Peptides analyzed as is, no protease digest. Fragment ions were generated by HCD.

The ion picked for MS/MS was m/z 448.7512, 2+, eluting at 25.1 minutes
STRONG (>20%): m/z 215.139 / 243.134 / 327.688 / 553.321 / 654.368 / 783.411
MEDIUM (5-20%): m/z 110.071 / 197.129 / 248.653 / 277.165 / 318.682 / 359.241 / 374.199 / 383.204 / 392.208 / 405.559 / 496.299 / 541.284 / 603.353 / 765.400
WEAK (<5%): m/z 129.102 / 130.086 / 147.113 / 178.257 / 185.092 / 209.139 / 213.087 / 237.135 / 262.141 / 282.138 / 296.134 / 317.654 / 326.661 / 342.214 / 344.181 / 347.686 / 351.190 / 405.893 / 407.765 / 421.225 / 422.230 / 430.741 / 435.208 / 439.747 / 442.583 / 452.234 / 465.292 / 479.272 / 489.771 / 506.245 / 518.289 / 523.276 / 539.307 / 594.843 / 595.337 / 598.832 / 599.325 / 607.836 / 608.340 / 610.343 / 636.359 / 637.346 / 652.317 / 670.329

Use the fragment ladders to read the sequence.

The precursor ion (m/z 448.7512, charge 2+) has a neutral mass of 895.488 Da.

y series, reading in from the C-terminus, initial value water plus a proton (19.018):
y 359.241: +340.223 = a gap, left open
y 496.299: +137.058 = H
y 553.321: +57.022 = G
y 654.368: +101.047 = T
y 783.411: +129.043 = E
Subtracting the last y ion from MH+: 113.08 = L/I

For the b series, read from the N-terminus and start from a proton (1.007):
b2 243.134: +242.127 = perhaps E + L/I, or K + N (order unknown)
b3 344.181: +101.047 = T
b 765.400: +421.219 = a gap, left open
Last b ion to whole peptide (MH+, less water): 113.08 = L/I

Given the precursor mass, the b ion at 765.400 and the y ion at 359.241 break bonds that are 227.14 apart: perhaps A + R, or L/I + N, or Q + V (order unknown)

Result: LETGH(227.14 Da)L, incomplete where a mass is shown. L is written for L/I.

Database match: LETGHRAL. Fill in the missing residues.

227.14: RA, 227.138 by calculation
The whole peptide comes to 895.488 Da, against 895.488 measured.

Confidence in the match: 0.99
Identified fragments: 654.368 -> y6; 215.139 -> a2; 783.411 -> y7; 553.321 -> y5; 243.134 -> b2; 327.688 -> y6²⁺; 383.204 -> b7²⁺; 110.071 -> Imm-H; 765.400 -> b7; 496.299 -> y4; 392.208 -> y7²⁺; 248.653 -> y4²⁺; 374.199 -> b7-H2O²⁺; 359.241 -> y3; 277.165 -> y5²⁺; 318.682 -> y6-H2O²⁺; 637.346 -> y6-NH3; 439.747 -> p-H2O²⁺; 452.234 -> int. TGHR; 636.359 -> y6-H2O; 479.272 -> y4-NH3; 296.134 -> int. TGH; 344.181 -> b3; 351.190 -> int. GHR; 347.686 -> b6²⁺; 342.214 -> y3-NH3